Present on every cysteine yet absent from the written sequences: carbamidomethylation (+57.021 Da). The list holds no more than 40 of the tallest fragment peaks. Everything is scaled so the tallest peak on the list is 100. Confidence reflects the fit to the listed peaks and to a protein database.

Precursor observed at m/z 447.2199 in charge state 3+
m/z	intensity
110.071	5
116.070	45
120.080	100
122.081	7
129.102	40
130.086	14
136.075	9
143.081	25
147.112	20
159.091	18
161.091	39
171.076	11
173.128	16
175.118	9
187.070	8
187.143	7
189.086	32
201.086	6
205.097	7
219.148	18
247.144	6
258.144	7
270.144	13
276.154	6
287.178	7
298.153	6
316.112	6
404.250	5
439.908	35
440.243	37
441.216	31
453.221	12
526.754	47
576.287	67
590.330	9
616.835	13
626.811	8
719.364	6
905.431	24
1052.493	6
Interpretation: STVFGEEWKEK [secure, 99%]
Calculated monoisotopic mass: 1338.6456 Da; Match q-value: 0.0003; Organism: Homo sapiens; Measured neutral mass: 1338.638 Da; Specificity: one end was not made by the enzyme
Fragment annotation:
- 147.112: y1
- 276.154: y2
- 404.250: y3
- 590.330: y4
- 719.364: y5
- 905.431: y7
- 453.221: y7++
- 1052.493: y8
- 526.754: y8++
- 576.287: y9++
- 626.811: y10++
- 189.086: b2
- 129.102: y1-H2O
- 130.086: y1-NH3
- 258.144: y2-H2O
- 171.076: b2-H2O
- 270.144: b3-H2O
- 161.091: a2
- 441.216: precursor-H2O+++
- 187.070: int GE
- 205.097: int FG
- 219.148: int VF-CO
- 247.144: int VF
- 316.112: int GEE
- 120.080: immonium F
- 159.091: immonium W

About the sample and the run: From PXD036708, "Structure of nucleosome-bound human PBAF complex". The sample material stems from Homo sapiens. Structural study of the recombinant 13-subunit human PBAF chromatin remodeling complex bound to an in vitro acetylated nucleosome in the ADP-BeF3 state. Cross-linking mass spectrometry of the PBAF-nucleosome complex supported cryo-EM model building; the three runs are repeat injections of one cross-linked sample. PBAF (expressed in Expi293F cells) mixed 1:1 with acetylated nucleosome plus ADP-BeF3, cross-linked with DSS, acetone precipitated, reduced, alkylated, trypsin digested, C18 desalted; EASY-nLC, Q Exactive DDA, pLink2 analysis. Sample details: strain: Expi293F; material: purified recombinant PBAF complex bound to acetylated nucleosome; treatment: DSS cross-linking with ADP-BeF3. Enzyme: trypsin. Peptides were fragmented with HCD and the spectra were recorded on Q Exactive.